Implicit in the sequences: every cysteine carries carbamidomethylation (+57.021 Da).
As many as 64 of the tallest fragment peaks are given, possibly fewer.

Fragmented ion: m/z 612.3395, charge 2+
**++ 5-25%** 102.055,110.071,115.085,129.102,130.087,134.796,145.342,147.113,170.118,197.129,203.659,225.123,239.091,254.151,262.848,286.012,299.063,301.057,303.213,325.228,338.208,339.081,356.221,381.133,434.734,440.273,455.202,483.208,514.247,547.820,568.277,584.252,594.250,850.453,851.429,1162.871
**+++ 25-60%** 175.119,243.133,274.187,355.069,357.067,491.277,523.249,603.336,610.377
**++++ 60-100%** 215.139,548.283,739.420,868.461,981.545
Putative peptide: EILEEGLHKR - very strong, 99%
Formula: C53H90N16O17
Precursor error: -2.1 ppm
Intensity explained: 63%
Taxon: Saccharomyces cerevisiae
Ions assigned: 102.055 = a1; 110.071 = Imm-H; 175.119 = y1; 215.139 = a2; 225.123 = b2-H2O; 243.133 = b2; 303.213 = y2; 338.208 = b3-H2O; 356.221 = b3; 434.734 = y7^2+; 440.273 = y3; 491.277 = y8^2+; 547.820 = y9^2+; 603.336 = precursor-H2O^2+; 610.377 = y5; 739.420 = y6; 850.453 = y7-H2O; 851.429 = y7-NH3; 868.461 = y7; 981.545 = y8

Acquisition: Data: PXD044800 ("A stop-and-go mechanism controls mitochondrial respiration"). Sample origin: Saccharomyces cerevisiae. The peptides come from proteins digested with trypsin. For these measurements the instrument was Orbitrap Exploris 480.